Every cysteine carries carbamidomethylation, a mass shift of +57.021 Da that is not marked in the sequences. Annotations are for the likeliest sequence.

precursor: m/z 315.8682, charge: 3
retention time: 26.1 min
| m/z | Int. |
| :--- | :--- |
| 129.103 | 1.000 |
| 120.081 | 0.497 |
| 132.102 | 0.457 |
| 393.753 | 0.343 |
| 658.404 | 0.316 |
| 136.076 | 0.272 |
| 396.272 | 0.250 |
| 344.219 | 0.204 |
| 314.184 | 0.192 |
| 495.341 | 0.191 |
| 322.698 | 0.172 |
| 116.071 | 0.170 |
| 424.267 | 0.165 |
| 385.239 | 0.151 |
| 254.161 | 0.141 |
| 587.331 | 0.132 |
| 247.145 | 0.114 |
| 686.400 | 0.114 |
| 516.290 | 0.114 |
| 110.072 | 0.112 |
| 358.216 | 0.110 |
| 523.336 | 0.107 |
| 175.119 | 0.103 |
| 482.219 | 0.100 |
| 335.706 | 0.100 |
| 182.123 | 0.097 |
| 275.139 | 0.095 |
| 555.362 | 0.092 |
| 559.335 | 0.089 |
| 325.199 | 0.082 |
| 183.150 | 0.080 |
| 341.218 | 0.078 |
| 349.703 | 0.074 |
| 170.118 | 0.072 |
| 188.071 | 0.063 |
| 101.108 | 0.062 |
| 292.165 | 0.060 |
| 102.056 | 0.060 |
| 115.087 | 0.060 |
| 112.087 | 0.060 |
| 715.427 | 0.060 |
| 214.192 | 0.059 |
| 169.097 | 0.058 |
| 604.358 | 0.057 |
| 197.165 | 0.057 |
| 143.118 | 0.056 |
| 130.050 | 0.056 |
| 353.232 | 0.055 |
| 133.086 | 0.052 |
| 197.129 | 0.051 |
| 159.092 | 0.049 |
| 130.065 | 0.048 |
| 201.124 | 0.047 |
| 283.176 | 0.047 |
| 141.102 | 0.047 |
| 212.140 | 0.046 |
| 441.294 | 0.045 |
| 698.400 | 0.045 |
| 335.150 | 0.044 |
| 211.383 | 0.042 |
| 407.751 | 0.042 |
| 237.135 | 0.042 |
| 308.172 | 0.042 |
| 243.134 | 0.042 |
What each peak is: a1 = 101.108, R-NH3 immonium = 112.087, y1 = 132.102, Y immonium = 136.076, b2-NH3 = 275.139, b2 = 292.165, b5-NH3 2+ = 314.184, b5 2+ = 322.698, internal-PRA = 325.199, b6-NH3 2+ = 349.703, internal-VPR = 353.232, b6 2+ = 358.216, b7 2+ = 407.751, internal-VPRA = 424.267, internal-YVPR = 516.290, y5 = 555.362, b6-NH3 = 698.400, b6 = 715.427
Best candidate: KYVPRAVL - firm, 99%
PTMs: none
Monoisotopic mass: 944.5807 Da
Precursor error: +2.1 ppm
Explained intensity: 28%
Peptide ends: one end was not made by the enzyme
Residues whose order the peaks leave open: K1-Y2, P4-R5

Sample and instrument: The sample was sourced from Macrostomum lignano. Conditions of this sample: strain: DV1; material: tail tissue; extract: deglycosylated. Digestion was done with Lys-N. Spectra were recorded on Q Exactive using HCD fragmentation.